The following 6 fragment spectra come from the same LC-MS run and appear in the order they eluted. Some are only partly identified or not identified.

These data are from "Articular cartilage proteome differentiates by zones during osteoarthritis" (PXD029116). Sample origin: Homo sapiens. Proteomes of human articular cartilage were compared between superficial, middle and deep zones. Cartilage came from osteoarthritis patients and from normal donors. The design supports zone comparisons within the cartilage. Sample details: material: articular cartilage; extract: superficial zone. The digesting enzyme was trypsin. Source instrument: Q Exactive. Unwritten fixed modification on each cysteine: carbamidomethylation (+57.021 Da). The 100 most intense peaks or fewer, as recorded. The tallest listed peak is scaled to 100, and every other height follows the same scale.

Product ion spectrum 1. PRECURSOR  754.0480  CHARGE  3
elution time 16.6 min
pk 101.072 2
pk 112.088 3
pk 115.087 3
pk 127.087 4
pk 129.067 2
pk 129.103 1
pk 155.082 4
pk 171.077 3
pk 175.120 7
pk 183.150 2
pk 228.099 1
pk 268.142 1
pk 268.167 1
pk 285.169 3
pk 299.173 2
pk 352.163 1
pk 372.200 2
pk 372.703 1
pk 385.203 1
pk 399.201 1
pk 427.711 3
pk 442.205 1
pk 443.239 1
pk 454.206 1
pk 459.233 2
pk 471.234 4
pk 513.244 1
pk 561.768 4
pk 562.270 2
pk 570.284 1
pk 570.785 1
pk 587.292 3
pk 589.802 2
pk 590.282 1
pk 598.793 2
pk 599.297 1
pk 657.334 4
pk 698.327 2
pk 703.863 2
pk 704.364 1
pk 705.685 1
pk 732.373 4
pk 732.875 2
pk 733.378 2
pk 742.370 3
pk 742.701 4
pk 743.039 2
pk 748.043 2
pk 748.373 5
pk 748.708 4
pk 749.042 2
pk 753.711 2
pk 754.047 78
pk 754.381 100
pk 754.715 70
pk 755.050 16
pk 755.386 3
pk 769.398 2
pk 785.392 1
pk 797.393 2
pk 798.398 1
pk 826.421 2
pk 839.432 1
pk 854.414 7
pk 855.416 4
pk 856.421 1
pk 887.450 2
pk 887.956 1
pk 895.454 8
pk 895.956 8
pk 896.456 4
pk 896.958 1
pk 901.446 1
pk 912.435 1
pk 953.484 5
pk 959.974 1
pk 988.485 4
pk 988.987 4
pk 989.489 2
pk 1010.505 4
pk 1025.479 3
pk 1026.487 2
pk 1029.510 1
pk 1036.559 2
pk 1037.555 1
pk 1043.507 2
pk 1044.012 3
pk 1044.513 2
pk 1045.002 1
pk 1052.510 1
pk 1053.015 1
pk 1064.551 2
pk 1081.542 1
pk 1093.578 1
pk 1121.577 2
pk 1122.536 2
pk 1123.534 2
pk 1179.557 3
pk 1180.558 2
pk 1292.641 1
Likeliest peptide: GARGEP[Oxidation]GGVGPIGPP[Oxidation]GERGAP[Oxidation]GNR
P(correct): 75%
Fragment annotation: a2+ = 101.07; imm(R-NH3) = 112.09; int. GP-CO = 127.09; b2+ = 129.07; int. GP = 155.08; int. P[Oxidation]G = 171.08; y1+ = 175.12; int. P[Oxidation]GG = 228.10; b3-NH3+ = 268.14; int. GPI = 268.17; b3+ = 285.17; y7++ = 372.20; y7++ M+1 = 372.70; b9++ = 399.20; b10++ = 427.71; y4-NH3+ = 442.21; a5+ = 443.24; b5-NH3+ = 454.21; y4+ = 459.23; b5+ = 471.23; y5-NH3+ = 513.24; y11-NH3++ = 561.77; y11-NH3++ M+1 = 562.27; y11++ = 570.28; y11++ M+1 = 570.79; y6+ = 587.29; y12-NH3++ = 590.28; y12++ = 598.79; y12++ M+1 = 599.30; b15-H2O++ = 657.33; b8+ = 698.33; y14++ = 703.86; y14++ M+1 = 704.36; y15++ = 732.37; y15++ M+1 = 732.88; y15++ M+2 = 733.38; p-H2O+++ = 748.04; p-NH3+++ = 748.37; p-NH3+++ M+1 = 748.71; p-NH3+++ M+2 = 749.04; p+++ = 754.05; p+++ M+1 = 754.38; p+++ M+2 = 754.72; p+++ M+3 = 755.05; a9+ = 769.40; b9+ = 797.39; b9+ M+1 = 798.40; a10+ = 826.42; b10+ = 854.41; b10+ M+1 = 855.42; b10+ M+2 = 856.42; y19++ = 895.45; y19++ M+1 = 895.96; y19++ M+2 = 896.46; y19++ M+3 = 896.96; b20++ = 901.45; y9-NH3+ = 912.44; y20++ = 959.97; y21++ = 988.49; y21++ M+1 = 988.99; y21++ M+2 = 989.49; y10-NH3+ = 1025.48; y10-NH3+ M+1 = 1026.49; a12+ = 1036.56; a12+ M+1 = 1037.56; b23++ = 1043.51; b23++ M+1 = 1044.01; b23++ M+2 = 1044.51; b12+ = 1064.55; a13+ = 1093.58; b13+ = 1121.58; y11-NH3+ = 1122.54; y11-NH3+ M+1 = 1123.53; y12-NH3+ = 1179.56; y12-NH3+ M+1 = 1180.56; y13-NH3+ = 1292.64

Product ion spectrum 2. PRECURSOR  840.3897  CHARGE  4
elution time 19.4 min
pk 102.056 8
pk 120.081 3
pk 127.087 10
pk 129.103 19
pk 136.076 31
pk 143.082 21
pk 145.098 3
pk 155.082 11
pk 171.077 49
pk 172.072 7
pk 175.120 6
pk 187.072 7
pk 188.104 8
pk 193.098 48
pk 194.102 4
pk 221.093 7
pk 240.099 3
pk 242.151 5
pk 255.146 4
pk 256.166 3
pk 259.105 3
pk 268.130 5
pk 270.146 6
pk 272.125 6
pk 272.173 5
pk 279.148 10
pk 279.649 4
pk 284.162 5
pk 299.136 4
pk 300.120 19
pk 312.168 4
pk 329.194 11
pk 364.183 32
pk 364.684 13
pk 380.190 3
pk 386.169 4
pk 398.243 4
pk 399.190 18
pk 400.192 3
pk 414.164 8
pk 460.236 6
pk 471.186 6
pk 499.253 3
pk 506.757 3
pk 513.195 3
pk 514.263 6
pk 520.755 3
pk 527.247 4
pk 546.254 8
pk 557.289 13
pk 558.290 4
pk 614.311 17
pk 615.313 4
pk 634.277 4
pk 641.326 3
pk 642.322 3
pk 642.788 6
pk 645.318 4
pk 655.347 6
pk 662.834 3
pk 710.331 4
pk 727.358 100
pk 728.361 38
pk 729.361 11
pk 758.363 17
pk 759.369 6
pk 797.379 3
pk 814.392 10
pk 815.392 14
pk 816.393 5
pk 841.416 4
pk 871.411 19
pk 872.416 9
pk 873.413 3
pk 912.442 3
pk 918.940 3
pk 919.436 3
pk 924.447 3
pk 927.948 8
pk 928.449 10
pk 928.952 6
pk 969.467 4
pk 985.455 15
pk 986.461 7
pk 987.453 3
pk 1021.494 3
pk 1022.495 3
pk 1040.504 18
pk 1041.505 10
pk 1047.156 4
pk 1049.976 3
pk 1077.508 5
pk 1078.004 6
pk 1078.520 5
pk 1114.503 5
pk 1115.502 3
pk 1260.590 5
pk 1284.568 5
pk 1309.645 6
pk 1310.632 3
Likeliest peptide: GYP[Oxidation]GLDGAKGEAGAP[Oxidation]GVKGESGSP[Oxidation]GENGSP[Oxidation]GPMGPR
P(correct): 25%
Fragment annotation: imm(E) = 102.06; int. GP-CO = 127.09; imm(Y) = 136.08; int. P[Oxidation]G-CO = 143.08; int. GP = 155.08; int. P[Oxidation]G = 171.08; int. NG = 172.07; y1+ = 175.12; int. GE = 187.07; a2+ = 193.10; a2+ M+1 = 194.10; b2+ = 221.09; y2-NH3+ = 255.15; int. NGS = 259.11; int. P[Oxidation]GP = 268.13; int. P[Oxidation]GV = 270.15; y2+ = 272.17; y5++ = 279.15; y5++ M+1 = 279.65; int. P[Oxidation]GL = 284.16; int. GAP[Oxidation]G = 299.14; int. P[Oxidation]GE = 300.12; y3-NH3+ = 312.17; y3+ = 329.19; y7++ = 364.18; y7++ M+1 = 364.68; int. P[Oxidation]GVK = 398.24; y8-NH3++ = 399.19; int. P[Oxidation]GEN = 414.16; y4+ = 460.24; int. P[Oxidation]GENG = 471.19; int. P[Oxidation]GLDGA = 527.25; y5+ = 557.29; y5+ M+1 = 558.29; y6+ = 614.31; y6+ M+1 = 615.31; y13-NH3++ = 634.28; y13++ = 642.79; y7-NH3+ = 710.33; y7+ = 727.36; y7+ M+1 = 728.36; y7+ M+2 = 729.36; y8+ = 814.39; y9+ = 871.41; y9+ M+1 = 872.42; y9+ M+2 = 873.41; y10+ = 985.46; y10+ M+1 = 986.46; y22++ = 1049.98; y11+ = 1114.50; y11+ M+1 = 1115.50; b14+ = 1260.59; y13+ = 1284.57

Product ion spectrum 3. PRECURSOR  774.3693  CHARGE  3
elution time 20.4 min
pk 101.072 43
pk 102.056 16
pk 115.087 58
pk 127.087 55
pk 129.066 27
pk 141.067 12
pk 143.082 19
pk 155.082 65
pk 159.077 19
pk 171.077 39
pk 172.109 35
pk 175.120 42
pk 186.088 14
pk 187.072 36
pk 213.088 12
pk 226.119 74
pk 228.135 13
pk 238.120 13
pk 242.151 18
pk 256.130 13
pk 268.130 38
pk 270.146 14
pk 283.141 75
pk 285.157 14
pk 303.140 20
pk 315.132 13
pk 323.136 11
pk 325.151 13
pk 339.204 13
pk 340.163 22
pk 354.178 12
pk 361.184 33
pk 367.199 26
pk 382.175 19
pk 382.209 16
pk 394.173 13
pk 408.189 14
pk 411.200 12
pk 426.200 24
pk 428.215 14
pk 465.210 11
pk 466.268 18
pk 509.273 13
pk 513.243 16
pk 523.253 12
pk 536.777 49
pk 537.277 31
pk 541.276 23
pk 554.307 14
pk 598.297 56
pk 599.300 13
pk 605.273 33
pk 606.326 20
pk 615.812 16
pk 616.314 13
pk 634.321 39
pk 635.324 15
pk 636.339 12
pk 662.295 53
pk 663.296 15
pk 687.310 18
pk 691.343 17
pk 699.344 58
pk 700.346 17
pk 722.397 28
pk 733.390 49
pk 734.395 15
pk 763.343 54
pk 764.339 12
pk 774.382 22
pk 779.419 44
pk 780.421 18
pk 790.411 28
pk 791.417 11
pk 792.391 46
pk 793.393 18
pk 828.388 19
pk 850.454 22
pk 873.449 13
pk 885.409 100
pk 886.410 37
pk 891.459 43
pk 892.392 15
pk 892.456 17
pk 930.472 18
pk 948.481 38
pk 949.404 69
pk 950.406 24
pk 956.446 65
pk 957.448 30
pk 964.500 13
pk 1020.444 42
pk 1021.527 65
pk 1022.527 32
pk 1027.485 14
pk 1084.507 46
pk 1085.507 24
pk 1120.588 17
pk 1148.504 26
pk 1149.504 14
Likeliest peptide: TGPP[Oxidation]GPP[Oxidation]GVVGPQGAAGETGPM[Oxidation]GER
P(correct): 40%
Other candidates: TGPP[Oxidation]GPP[Oxidation]GVVGPQGAAGETGP[Oxidation]MGER [35%]
Fragment annotation, taking the likeliest candidate: imm(Q) = 101.07; imm(E) = 102.06; b2-H2O+ = 141.07; b2+ = 159.08; y1+ = 175.12; a3+ = 228.14; b3-H2O+ = 238.12; b3+ = 256.13; int. GPP[Oxidation] = 268.13; int. P[Oxidation]GV = 270.15; int. GPQ = 283.14; y5++ = 303.14; y6-NH3++ = 323.14; int. GPP[Oxidation]G = 325.15; int. GPQG = 340.16; int. PQGA = 354.18; y3+ = 361.18; int. PP[Oxidation]GV = 367.20; y7++ = 382.18; int. VGPQ = 382.21; b5-H2O+ = 408.19; b5+ = 426.20; int. PP[Oxidation]GVV = 466.27; b6+ = 523.25; y5-CH4SO+ = 541.28; y6-CH4SO+ = 598.30; y6-CH4SO+ M+1 = 599.30; y5+ = 605.27; y6+ = 662.30; y6+ M+1 = 663.30; y14++ = 687.31; y7-CH4SO+ = 699.34; y7-CH4SO+ M+1 = 700.35; y7+ = 763.34; b9+ = 792.39; b9+ M+1 = 793.39; y8-CH4SO+ = 828.39; b10-H2O+ = 873.45; y9-CH4SO+ = 885.41; y9-CH4SO+ M+1 = 886.41; b10+ = 891.46; y8+ = 892.39; b10+ M+1 = 892.46; b11-H2O+ = 930.47; b11+ = 948.48; y9+ = 949.40; y9+ M+1 = 950.41; y10-CH4SO+ = 956.45; y10-CH4SO+ M+1 = 957.45; y10+ = 1020.44; y11-CH4SO+ = 1027.49; y12-CH4SO+ = 1084.51; y12-CH4SO+ M+1 = 1085.51; y12+ = 1148.50; y12+ M+1 = 1149.50

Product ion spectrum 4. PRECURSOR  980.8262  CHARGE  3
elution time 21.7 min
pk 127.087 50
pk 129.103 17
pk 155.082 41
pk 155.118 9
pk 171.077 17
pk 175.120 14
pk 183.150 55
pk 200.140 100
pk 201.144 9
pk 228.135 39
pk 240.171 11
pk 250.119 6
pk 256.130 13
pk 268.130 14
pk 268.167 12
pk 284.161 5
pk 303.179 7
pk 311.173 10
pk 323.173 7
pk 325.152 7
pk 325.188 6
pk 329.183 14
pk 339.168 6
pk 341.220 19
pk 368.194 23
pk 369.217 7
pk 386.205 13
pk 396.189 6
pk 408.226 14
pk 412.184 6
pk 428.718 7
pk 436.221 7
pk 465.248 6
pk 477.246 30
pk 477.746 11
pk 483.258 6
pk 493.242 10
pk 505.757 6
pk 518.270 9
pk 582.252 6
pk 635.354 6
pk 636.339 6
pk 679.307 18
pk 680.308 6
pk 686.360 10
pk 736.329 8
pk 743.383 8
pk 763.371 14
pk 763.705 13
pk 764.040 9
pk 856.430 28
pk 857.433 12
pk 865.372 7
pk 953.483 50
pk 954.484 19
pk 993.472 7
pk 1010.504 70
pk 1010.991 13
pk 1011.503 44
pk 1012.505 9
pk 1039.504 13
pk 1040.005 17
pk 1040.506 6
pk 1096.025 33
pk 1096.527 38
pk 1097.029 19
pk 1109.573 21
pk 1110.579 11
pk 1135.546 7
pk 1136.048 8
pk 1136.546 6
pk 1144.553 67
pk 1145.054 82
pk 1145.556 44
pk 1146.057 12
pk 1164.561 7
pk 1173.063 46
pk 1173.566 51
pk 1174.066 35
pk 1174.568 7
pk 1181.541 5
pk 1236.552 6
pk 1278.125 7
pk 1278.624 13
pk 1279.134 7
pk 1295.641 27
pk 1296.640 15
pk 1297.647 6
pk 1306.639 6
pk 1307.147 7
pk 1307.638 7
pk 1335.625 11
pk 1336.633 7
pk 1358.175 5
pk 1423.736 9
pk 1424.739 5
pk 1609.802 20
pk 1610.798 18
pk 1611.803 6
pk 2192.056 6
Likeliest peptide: ITPLSTGTMSGLAIQTAMDEAFTVEAGAR at M+1
P(correct): 40%
Fragment annotation: y1+ = 175.12; y3+ = 303.18; y7-NH3+ = 686.36; y20-H2O++ = 1010.50; y20-NH3++ = 1010.99; y22++ = 1135.55; y22++ M+1 = 1136.05; y22++ M+2 = 1136.55

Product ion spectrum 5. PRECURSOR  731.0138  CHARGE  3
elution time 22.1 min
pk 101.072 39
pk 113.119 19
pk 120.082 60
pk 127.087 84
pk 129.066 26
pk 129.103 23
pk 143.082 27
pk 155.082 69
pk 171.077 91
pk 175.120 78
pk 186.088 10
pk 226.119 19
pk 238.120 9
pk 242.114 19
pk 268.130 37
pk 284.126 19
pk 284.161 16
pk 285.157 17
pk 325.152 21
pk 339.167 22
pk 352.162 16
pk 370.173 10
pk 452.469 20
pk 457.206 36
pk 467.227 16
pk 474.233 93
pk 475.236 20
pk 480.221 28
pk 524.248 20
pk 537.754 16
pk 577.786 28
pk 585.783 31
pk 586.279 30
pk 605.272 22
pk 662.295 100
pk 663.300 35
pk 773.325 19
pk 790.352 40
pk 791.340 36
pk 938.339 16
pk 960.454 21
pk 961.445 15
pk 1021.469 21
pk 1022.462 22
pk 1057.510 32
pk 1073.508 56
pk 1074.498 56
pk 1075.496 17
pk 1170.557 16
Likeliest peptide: GASGPAGPP[Oxidation]GAQGPP[Oxidation]GLQGMP[Oxidation]GER
P(correct): 35%
Fragment annotation: a2+ = 101.07; int. GP-CO = 127.09; b2+ = 129.07; int. P[Oxidation]G-CO = 143.08; int. GP = 155.08; int. P[Oxidation]G = 171.08; y1+ = 175.12; int. QG = 186.09; int. GPA = 226.12; int. SGP = 242.11; int. GPP[Oxidation] = 268.13; int. P[Oxidation]GL = 284.16; int. GPP[Oxidation]G = 325.15; int. AGPP[Oxidation] = 339.17; b5-H2O+ = 352.16; b5+ = 370.17; y4-NH3+ = 457.21; int. PP[Oxidation]GAQ = 467.23; y4+ = 474.23; y4+ M+1 = 475.24; b7-H2O+ = 480.22; int. PP[Oxidation]GAQG = 524.25; y11++ = 585.78; y11++ M+1 = 586.28; y5+ = 605.27; y6+ = 662.30; y6+ M+1 = 663.30; y7-NH3+ = 773.33; y7+ = 790.35; y9+ = 960.45; b13+ = 1021.47; y10+ = 1073.51; y11+ = 1170.56

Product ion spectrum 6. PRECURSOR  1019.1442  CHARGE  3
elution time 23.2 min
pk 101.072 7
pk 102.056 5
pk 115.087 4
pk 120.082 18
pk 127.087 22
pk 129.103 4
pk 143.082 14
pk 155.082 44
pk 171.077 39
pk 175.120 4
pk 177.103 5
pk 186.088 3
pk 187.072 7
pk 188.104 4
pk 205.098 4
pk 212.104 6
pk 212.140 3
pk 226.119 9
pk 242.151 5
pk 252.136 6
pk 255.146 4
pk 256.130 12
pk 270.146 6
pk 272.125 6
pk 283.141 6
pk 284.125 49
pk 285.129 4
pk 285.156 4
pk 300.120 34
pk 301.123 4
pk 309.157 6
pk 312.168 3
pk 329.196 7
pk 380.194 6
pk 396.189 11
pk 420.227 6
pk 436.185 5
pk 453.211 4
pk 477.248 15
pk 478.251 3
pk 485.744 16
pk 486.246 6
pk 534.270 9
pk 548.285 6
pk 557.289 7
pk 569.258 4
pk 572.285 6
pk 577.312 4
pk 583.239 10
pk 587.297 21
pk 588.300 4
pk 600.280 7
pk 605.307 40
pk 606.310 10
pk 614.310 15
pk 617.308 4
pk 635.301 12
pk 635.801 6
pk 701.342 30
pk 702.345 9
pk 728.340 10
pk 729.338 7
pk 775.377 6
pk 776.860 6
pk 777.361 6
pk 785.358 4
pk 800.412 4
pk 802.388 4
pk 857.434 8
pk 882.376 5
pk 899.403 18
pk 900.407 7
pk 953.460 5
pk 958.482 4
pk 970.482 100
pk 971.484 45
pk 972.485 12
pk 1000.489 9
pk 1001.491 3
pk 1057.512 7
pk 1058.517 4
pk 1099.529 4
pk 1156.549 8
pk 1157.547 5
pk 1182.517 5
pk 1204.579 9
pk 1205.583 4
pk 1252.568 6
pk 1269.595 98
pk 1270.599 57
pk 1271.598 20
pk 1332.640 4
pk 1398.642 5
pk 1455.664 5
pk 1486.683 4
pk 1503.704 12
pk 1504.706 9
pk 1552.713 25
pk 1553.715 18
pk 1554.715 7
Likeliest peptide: GPPGPAGAP[Oxidation]GPQGFQGNPGEP[Oxidation]GEP[Oxidation]GVSGPMGPR
P(correct): 75%
Fragment annotation: imm(Q) = 101.07; imm(E) = 102.06; imm(F) = 120.08; a2+ = 127.09; int. P[Oxidation]G-CO = 143.08; b2+ = 155.08; int. P[Oxidation]G = 171.08; y1+ = 175.12; int. GF-CO = 177.10; int. QG = 186.09; int. GE = 187.07; int. GF = 205.10; int. NP = 212.10; int. PQ = 226.12; b3+ = 252.14; y2-NH3+ = 255.15; int. P[Oxidation]GV = 270.15; int. GPQ = 283.14; int. PGE = 284.13; int. PGE M+1 = 285.13; int. GEP[Oxidation] = 300.12; int. GEP[Oxidation] M+1 = 301.12; b4+ = 309.16; y3-NH3+ = 312.17; y3+ = 329.20; int. PGPAG = 380.19; int. P[Oxidation]GPQ = 396.19; int. PPGPA = 420.23; int. P[Oxidation]GPQG = 453.21; b6+ = 477.25; b6+ M+1 = 478.25; y10++ = 485.74; y10++ M+1 = 486.25; b7+ = 534.27; y5+ = 557.29; int. P[Oxidation]GEP[Oxidation]GV = 569.26; a8+ = 577.31; int. PGEP[Oxidation]GE = 583.24; b8-H2O+ = 587.30; b8-H2O+ M+1 = 588.30; int. P[Oxidation]GPQGF = 600.28; b8+ = 605.31; b8+ M+1 = 606.31; y6+ = 614.31; y13++ = 635.30; y13++ M+1 = 635.80; y7+ = 701.34; y7+ M+1 = 702.35; y15++ = 728.34; b10+ = 775.38; y16++ = 776.86; y16++ M+1 = 777.36; y8+ = 800.41; y9+ = 857.43; y10-NH3+ = 953.46; y10+ = 970.48; y10+ M+1 = 971.48; y10+ M+2 = 972.49; b12+ = 1000.49; b12+ M+1 = 1001.49; b13+ = 1057.51; b13+ M+1 = 1058.52; y11+ = 1099.53; y12+ = 1156.55; y12+ M+1 = 1157.55; b14+ = 1204.58; b14+ M+1 = 1205.58; y13-NH3+ = 1252.57; y13+ = 1269.60; y13+ M+1 = 1270.60; y13+ M+2 = 1271.60; b15+ = 1332.64; y14+ = 1398.64; y15+ = 1455.66; b17-NH3+ = 1486.68; b17+ = 1503.70; b17+ M+1 = 1504.71; y16+ = 1552.71; y16+ M+1 = 1553.72; y16+ M+2 = 1554.72